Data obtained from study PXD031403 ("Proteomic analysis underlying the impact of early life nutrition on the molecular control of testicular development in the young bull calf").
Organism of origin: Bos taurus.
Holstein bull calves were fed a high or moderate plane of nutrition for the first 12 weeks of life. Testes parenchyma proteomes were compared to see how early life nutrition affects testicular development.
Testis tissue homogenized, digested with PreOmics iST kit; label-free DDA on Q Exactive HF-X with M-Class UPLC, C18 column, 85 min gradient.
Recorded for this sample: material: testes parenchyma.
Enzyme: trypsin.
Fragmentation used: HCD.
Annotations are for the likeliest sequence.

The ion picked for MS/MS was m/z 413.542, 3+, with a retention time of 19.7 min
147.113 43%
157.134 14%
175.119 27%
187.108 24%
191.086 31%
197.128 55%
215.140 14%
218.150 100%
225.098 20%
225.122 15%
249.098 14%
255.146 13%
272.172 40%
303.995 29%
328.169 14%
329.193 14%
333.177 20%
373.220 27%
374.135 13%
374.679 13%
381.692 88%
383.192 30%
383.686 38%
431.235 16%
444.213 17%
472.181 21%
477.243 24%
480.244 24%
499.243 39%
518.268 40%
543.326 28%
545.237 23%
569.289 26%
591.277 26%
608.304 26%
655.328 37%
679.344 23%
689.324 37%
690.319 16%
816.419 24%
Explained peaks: y1+ 175.119; y2+ 272.172; y3+ 373.220; y5+ 543.326; y8+ 816.419; y9++ 477.243; y11++ 569.289; y2-NH3+ 255.146
Call: TPSHGSEGLTPR
Certainty: 0.99
Also possible: none
Share of listed intensity explained: 18%
Bonds covered: 7 of 11
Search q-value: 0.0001
From protein: Cell division cycle 5-like protein (CDC5L, Q2KJC1)
Protein's organism: Bos taurus
Measured neutral mass: 1237.604 Da
Residues the ladder does not order: P2-S3, G5-E7, G8-L9
Probable co-eluting peptide: M(ox)AQFDAK (2+), giving y1+ 147.113; y2+ 218.150; y3+ 333.177; y4+ 480.244; y5+ 608.304; y6+ 679.344